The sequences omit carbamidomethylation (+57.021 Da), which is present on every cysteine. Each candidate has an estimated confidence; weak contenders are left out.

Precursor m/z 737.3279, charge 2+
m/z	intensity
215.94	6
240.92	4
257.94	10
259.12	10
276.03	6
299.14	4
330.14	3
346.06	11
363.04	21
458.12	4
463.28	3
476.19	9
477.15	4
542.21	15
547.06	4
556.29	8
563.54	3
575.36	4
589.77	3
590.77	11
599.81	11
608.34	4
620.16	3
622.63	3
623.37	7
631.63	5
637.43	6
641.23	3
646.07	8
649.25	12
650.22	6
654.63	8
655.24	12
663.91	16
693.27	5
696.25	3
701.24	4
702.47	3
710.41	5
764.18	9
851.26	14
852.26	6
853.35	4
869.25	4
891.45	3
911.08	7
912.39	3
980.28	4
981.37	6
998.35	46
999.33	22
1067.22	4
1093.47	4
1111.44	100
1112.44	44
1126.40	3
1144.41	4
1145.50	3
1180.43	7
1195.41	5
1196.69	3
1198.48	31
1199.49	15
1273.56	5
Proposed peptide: AEEYRDSFLSQE
Conf.: secure
Could also be: none in contention
PTMs: none
Formula: C63H92N16O25
Theoretical neutral mass: 1472.6420 Da
Mass error: -0.5 ppm
Matched intensity: 74%
Backbone bonds with an ion: 9 of 11
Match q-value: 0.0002
Source protein: Uncharacterized zinc transporter P8A3.03 (SPAP8A3.03, Q9UT11)
Location: 29-40
Protein's organism: Schizosaccharomyces pombe
Peaks accounted for: 259.12 (y2-17) | 276.03 (y2) | 330.14 (b3) | 346.06 (y3-17) | 363.04 (y3) | 458.12 (y4-18) | 476.19 (y4) | 590.77 (b10-18(2+)) | 599.81 (b10(2+)) | 623.37 (y5) | 637.43 (y10(2+)) | 649.25 (b5) | 650.22 (b5+i) | 663.91 (b11(2+)) | 693.27 (y6-17) | 710.41 (y6) | 764.18 (b6) | 851.26 (b7) | 852.26 (b7+i) | 980.28 (b8-18) | 998.35 (b8) | 999.33 (b8+i) | 1093.47 (b9-18) | 1111.44 (b9) | 1112.44 (b9+i) | 1126.40 (y9-18) | 1144.41 (y9) | 1145.50 (y9+i) | 1180.43 (b10-18) | 1198.48 (b10) | 1199.49 (b10+i) | 1273.56 (y10)

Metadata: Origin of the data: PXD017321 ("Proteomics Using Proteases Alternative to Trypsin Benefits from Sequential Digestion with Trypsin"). The biological source of the sample is Schizosaccharomyces pombe OY26. The study compares proteases alternative to trypsin (elastase, AspN, GluC, chymotrypsin, proteinase K), alone or in sequential digestion with trypsin, for protein identification and sequence coverage in fission yeast whole cell lysates. The runs deposited here are replicate digests of one lysate with AspN or GluC. The sample: strain: oy26; material: whole cell lysate; extract: in-gel digest with GluC. Enzymatic digestion was performed using Glu-C. Run on LTQ Orbitrap Elite, fragmented with CID. Low-resolution MS/MS; allow 0.5 m/z on fragment masses.